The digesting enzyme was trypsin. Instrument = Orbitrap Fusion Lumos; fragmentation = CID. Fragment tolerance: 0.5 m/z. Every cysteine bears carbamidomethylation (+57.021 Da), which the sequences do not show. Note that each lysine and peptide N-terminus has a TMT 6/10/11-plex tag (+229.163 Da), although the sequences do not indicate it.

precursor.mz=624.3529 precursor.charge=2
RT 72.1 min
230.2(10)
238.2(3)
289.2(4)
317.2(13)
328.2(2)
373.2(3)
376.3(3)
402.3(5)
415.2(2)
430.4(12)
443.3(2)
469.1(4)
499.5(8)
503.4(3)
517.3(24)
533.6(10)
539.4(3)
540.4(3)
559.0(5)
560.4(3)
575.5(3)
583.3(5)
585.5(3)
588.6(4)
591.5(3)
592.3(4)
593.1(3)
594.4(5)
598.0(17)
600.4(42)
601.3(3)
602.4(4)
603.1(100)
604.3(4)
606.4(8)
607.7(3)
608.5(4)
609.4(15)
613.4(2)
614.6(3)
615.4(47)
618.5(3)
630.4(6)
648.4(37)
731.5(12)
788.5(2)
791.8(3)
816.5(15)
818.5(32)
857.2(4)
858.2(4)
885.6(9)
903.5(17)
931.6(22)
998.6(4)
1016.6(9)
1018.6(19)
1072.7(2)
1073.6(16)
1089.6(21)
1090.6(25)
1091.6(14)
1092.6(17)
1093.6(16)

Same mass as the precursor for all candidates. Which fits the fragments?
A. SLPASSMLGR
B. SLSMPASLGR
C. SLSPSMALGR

Option B: SLSMPASLGR.

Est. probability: 0.99
Fragment assignments: prec-H2O++ (615.4), y6 (600.4), b4 (648.4), y8 (818.5), b3 (517.3), y9 (931.6), b7 (903.5), b9 (1073.6), b6 (816.5), b1 (317.2), y7 (731.5), b2 (430.4), b8 (1016.6), b7-H2O (885.6), b4-H2O (630.4), y6-NH3 (583.3), a2 (402.3), b8-H2O (998.6), a1 (289.2), y6 isotope (601.3), y5 (503.4), y3-NH3 (328.2), a6 (788.5), y4-NH3 (415.2)